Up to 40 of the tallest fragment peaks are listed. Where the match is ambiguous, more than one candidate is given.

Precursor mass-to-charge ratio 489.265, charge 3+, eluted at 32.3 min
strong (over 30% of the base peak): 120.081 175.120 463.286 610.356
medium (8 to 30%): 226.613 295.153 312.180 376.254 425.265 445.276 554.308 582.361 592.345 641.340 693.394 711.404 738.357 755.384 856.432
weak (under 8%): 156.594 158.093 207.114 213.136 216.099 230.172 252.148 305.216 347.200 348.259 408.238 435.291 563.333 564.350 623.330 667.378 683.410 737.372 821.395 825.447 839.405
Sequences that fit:
1) [TMTpro]-ASFTNSELHR: confident, 99%
Modifications: a TMTpro tag on the N-terminus; Calculated mass: 1464.7646 Da; Share of listed intensity explained: 93%; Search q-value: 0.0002; Observed mass: 1464.773 Da
Peak identities: 120.081 is immonium F, 156.594 is y2²⁺, 158.093 is y1-NH3, 175.120 is y1, 213.136 is y3²⁺, 216.099 is int. TN, 295.153 is y2-NH3, 305.216 is intact tag, 312.180 is y2, 348.259 is a1, 376.254 is b1, 408.238 is y3-NH3, 425.265 is y3, 435.291 is a2, 445.276 is b2-H2O, 463.286 is b2, 554.308 is y4, 582.361 is a3, 592.345 is b3-H2O, 610.356 is b3, 623.330 is y5-H2O, 641.340 is y5, 683.410 is a4, 693.394 is b4-H2O, 711.404 is b4, 737.372 is y6-H2O, 738.357 is y6-NH3, 755.384 is y6, 825.447 is b5, 839.405 is y7-NH3, 856.432 is y7

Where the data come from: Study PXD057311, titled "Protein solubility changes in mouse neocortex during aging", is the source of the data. Biological source: Mus musculus. Experimental condition: run type: fraction series; material: neocortex; fraction: basic pH fraction 64. The enzyme used for digestion was trypsin. Acquisition details: instrument Orbitrap Exploris 480, fragmentation HCD.